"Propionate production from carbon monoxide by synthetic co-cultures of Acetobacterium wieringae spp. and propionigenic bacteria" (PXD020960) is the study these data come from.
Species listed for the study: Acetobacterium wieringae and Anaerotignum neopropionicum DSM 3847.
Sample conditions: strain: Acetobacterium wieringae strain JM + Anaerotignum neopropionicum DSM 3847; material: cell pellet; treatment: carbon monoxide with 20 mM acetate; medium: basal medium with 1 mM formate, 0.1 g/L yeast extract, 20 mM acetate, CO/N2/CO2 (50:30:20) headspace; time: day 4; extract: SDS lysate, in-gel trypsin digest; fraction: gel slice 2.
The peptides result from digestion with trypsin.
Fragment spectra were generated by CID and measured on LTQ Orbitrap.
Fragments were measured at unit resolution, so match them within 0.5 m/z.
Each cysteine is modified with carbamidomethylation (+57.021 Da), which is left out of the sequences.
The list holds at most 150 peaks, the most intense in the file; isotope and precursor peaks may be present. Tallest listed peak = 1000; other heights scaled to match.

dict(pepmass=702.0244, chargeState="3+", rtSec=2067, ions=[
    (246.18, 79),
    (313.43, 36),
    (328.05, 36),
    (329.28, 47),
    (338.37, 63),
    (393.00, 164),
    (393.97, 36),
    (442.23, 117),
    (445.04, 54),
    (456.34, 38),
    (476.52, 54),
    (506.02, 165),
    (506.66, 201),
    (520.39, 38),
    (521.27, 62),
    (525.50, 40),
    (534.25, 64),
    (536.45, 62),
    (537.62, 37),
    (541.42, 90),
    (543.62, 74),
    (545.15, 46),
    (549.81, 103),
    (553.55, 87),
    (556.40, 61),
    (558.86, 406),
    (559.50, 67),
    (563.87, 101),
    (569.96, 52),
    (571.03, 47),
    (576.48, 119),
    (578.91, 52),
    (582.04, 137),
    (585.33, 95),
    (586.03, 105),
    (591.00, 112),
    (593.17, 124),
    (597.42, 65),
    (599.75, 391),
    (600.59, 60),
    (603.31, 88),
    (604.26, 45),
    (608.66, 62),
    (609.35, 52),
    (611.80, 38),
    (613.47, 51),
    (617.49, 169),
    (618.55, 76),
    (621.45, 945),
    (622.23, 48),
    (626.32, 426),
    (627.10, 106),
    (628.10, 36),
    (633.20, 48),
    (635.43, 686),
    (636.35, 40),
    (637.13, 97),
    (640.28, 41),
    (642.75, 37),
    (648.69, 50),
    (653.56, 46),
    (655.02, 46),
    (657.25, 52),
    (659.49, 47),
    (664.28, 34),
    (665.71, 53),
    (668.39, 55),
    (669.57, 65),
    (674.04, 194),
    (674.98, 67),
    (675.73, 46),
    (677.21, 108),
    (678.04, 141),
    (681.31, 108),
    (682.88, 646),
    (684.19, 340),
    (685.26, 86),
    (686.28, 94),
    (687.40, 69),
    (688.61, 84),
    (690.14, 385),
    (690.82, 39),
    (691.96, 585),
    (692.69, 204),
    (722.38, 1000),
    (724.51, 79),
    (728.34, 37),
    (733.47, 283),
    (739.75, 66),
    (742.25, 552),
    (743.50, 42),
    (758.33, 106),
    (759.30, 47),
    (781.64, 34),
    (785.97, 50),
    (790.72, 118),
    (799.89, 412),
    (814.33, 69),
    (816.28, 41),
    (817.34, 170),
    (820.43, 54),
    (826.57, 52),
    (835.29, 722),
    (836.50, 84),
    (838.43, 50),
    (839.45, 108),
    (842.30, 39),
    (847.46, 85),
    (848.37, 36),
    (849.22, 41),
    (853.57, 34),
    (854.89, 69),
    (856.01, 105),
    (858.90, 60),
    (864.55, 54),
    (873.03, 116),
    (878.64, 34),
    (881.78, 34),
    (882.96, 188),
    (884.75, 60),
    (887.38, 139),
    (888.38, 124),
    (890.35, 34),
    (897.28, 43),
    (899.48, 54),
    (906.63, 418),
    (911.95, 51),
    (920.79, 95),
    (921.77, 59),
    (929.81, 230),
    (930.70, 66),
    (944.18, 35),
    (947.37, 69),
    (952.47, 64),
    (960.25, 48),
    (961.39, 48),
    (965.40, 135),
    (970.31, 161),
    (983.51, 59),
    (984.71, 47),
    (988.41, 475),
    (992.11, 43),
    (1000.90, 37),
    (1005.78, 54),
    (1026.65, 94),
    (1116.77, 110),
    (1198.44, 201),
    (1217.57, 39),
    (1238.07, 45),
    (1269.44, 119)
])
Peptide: VFCHEITTPIAITDLM(+15.99)AR, 99%
Modifications: oxidation on M16
Calculated monoisotopic mass: 2103.0493 Da
Backbone bonds with an ion: 10 of 17
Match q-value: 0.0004
Observed mass: 2103.051 Da
Residues the ladder does not order: V1-T7, P9-I10
Labelled peaks:
- y(6), 722.38
- y(5), 621.45
- y(7), 835.29
- b(11)(2+), 635.43
- b(12)-18(2+), 682.88
- b(12)(2+), 691.96
- b(13)(2+), 742.25
- b(8), 988.41
- b(11)-18(2+), 626.32
- y(8), 906.63
- b(14)(2+), 799.89
- y(10)(2+), 558.86
- b(10)(2+), 599.75
- b(13)-18(2+), 733.47
- y(16)(2+) or b(16)(2+), 929.81
- b(10), 1198.44
- y(7)-18, 817.34
- y(3), 393.00
- b(7), 887.38
- b(17)(2+), 965.40
- b(11), 1269.44
- b(10)-18(2+), 591.00
- y(10), 1116.77
- a(6), 758.33
- y(5)-18, 603.31
- b(15)-18(2+), 847.46
- y(2), 246.18
- y(11), 1217.57
- y(3) isotope, 393.97